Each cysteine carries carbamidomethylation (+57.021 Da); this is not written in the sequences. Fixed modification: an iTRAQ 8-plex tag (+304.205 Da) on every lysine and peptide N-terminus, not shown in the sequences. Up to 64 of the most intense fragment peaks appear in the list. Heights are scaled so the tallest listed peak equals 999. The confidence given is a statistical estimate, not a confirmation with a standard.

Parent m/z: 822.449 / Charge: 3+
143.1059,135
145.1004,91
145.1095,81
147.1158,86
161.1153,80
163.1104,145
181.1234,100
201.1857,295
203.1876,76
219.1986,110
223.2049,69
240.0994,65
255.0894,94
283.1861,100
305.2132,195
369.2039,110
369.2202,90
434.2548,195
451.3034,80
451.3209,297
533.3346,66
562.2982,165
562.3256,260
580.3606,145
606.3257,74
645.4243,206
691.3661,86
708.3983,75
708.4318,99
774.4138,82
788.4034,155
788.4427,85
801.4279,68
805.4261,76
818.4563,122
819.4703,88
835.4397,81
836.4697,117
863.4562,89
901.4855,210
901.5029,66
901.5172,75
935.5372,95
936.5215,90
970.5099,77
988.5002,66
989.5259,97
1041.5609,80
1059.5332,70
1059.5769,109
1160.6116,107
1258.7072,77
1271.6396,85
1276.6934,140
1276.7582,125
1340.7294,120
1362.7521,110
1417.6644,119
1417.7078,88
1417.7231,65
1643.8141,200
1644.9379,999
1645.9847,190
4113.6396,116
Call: EQPEISATEQIVQQEK [99%]
PTMs: only the fixed ones; Calculated monoisotopic mass: 2464.3271 Da; Matched intensity: 28%; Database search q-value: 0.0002
Interpreted peaks: 305.2132 is tag ion, 434.2548 is b1, 451.3209 is y1, 580.3606 is y2, 708.4318 is y3, 774.4138 is y11-17(2+), 788.4034 is b4, 818.4563 is y4-18, 836.4697 is y4, 901.4855 is b5, 935.5372 is y5, 970.5099 is b6-18, 1041.5609 is b7-18, 1059.5769 is b7, 1160.6116 is b8, 1271.6396 is b9-18, 1417.7078 is b10

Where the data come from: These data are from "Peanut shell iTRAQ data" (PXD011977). Origin (species): Arachis hypogaea. Sample details: run type: fraction series; material: shell; extract: high-pH reversed-phase peptide fraction; itraq channels: mixed treatment conditions. Enzymatic digestion was performed using trypsin. Source instrument: TripleTOF 5600.